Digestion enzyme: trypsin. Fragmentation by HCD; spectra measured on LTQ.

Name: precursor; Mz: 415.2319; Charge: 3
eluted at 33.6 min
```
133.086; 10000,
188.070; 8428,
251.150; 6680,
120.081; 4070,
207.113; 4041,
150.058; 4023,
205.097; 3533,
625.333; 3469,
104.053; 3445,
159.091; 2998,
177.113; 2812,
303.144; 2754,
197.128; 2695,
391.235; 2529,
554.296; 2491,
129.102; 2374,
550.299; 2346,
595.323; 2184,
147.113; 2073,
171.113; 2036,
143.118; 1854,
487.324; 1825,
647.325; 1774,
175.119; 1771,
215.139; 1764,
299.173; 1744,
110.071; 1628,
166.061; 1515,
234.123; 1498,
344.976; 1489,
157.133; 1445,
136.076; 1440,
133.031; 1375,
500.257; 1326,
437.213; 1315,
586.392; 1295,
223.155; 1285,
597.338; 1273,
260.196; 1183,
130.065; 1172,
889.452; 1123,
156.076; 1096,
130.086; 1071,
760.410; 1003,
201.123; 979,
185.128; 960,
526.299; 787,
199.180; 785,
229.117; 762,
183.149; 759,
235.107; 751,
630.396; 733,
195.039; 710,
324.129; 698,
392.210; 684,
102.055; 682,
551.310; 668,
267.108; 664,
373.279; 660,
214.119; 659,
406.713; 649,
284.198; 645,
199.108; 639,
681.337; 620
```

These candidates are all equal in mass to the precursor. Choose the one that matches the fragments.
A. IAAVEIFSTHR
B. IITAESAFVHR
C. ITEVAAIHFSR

A, sequence IAAVEIFSTHR.

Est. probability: 0.99
Interpreted peaks: immonium E at 102.06, immonium H at 110.07, immonium F at 120.08, a2+ at 157.13, y1+ at 175.12, b2+ at 185.13, y4+ at 500.26, y5+ at 647.33, y6+ at 760.41, y7+ at 889.45